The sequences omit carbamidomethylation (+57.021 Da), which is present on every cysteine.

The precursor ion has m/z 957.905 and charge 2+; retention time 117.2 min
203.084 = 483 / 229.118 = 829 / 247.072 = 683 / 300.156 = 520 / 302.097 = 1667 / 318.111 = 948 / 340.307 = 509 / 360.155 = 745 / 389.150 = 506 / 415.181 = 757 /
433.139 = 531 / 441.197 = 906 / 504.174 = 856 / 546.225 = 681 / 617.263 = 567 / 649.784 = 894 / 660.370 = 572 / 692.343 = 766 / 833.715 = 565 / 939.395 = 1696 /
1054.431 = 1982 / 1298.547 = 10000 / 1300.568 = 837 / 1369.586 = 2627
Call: LDADMAPFDSCAQQSMK
Estimated confidence: confident, 99%
PTMs: only the fixed ones | Chemical formula: C78H123N21O29S3 | Calculated mass: 1913.7958 Da | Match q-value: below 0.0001 | Protein: Probable sugar-binding periplasmic protein (PA3190, Q9HZ48) | Residues: 344-360 | Species: Pseudomonas aeruginosa | Observed mass: 1913.795 Da | Residues whose order the peaks leave open: L1-D2, P7-F8, S10-C11, A12-K17
Peak identities: y11 1298.547, y12 1369.586, y9 1054.431, y8 939.395, DAD internal 302.097, ADM internal 318.111, y11 2+ 649.784, b2 229.118, y6 692.343, b4 415.181, PFD internal 360.155, b5 546.225, b6 617.263, DADM internal 433.139, b3 300.156, ADMA internal 389.150, MA internal 203.084

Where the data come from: Sample from Pseudomonas aeruginosa PAO1. Sample details: material: cells; medium: M9 minimal medium; time: 16 h (mid-log phase). enzyme=trypsin. For these measurements the instrument was Q Exactive.